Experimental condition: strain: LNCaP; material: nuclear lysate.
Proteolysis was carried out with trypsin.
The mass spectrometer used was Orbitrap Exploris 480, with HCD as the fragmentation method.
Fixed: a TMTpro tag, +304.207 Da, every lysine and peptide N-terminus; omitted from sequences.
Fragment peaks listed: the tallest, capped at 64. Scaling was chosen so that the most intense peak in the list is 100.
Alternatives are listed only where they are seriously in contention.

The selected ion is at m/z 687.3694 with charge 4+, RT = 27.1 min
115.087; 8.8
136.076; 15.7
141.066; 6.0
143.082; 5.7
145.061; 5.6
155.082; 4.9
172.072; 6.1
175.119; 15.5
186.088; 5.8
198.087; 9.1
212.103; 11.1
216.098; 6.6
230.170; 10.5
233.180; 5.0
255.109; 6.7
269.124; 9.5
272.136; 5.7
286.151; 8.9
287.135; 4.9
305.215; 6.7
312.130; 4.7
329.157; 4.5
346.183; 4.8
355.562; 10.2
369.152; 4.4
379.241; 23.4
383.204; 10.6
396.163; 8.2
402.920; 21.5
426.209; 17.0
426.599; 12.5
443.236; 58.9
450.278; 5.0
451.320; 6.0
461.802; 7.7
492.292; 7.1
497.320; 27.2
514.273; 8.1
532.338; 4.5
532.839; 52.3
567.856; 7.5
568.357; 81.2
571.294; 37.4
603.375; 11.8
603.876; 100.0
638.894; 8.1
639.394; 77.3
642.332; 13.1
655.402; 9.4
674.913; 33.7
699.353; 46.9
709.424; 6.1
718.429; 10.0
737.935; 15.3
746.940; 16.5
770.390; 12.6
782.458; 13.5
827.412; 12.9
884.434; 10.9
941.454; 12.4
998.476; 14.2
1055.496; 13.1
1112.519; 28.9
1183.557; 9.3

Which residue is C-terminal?
Arginine [R].

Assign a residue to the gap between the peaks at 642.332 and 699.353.
A difference of 57.021 is observed; it matches glycine (G), residue mass 57.021.

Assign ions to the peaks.
y1: 175.119
y4: 346.183
y5: 443.236
y6: 514.273
y7: 571.294
y7++: 286.151
y8: 642.332
y9: 699.353
y10: 770.390
y11: 827.412
y12: 884.434
y13: 941.454
y14: 998.476
y15: 1055.496
y16: 1112.519
y17: 1183.557
b4++: 461.802
b5++: 497.320
b6++: 532.839
b7++: 568.357
b8++: 603.876
b9++: 639.394
b10++: 674.913
b11++: 718.429
b12++: 746.940
b13++: 782.458
y3-NH3: 272.136
y4-NH3: 329.157
y5-NH3: 426.209
b11-H2O++: 709.424
b12-H2O++: 737.935
int. AA-CO: 115.087
int. AA: 143.082
int. SG: 145.061
int. PG: 155.082
int. GGG: 172.072
int. AGG: 186.088
int. ASG-H2O: 198.087
int. PGG: 212.103
int. ASG: 216.098
int. PGGG: 269.124
int. AASG: 287.135
tag ion: 305.215

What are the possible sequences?
- GKGAAAAAAASGAAGGGGGGAGAGAPGGGR [99%]

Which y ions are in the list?
y1, y4, y5, y6, y7, y8, y9, y10, y11, y12, y13, y14, y15, y16 and y17.